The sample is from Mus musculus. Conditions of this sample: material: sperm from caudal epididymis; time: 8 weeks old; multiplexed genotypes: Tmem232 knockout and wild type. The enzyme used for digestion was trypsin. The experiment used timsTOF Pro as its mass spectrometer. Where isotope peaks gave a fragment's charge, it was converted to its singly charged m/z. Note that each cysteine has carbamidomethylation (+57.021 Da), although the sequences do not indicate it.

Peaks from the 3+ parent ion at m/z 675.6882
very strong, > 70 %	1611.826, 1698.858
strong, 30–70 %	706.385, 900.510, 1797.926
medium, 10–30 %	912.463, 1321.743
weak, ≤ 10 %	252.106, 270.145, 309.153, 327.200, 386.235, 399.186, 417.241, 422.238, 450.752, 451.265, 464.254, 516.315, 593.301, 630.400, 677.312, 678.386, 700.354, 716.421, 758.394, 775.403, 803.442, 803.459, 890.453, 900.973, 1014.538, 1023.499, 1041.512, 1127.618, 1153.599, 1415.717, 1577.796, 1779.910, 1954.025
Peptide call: AGVVSPVDFLQHQSWGGIK
Estimated confidence: high, 90%
Close rivals: none
Theoretical neutral mass: 2024.0480 Da; Precursor error: -2.6 ppm; Share of listed intensity explained: 60%; Bonds covered: 8 of 18; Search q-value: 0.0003; Protein match: Dynein axonemal heavy chain 17 (Dnah17, Q69Z23); Protein positions: 3744-3762; Species: Mus musculus; Neutral mass: 2024.043 Da
Fragment annotation: 327.200 -> b4 | 399.186 -> int(SPVD) | 758.394 -> y7-17 | 775.403 -> y7 | 890.453 -> y16-18^2 | 912.463 -> y8 | 1023.499 -> y9-17 | 1153.599 -> y10 | 1415.717 -> y12 | 1611.826 -> y14 | 1698.858 -> y15 | 1779.910 -> y16-18 | 1797.926 -> y16 | 1954.025 -> y18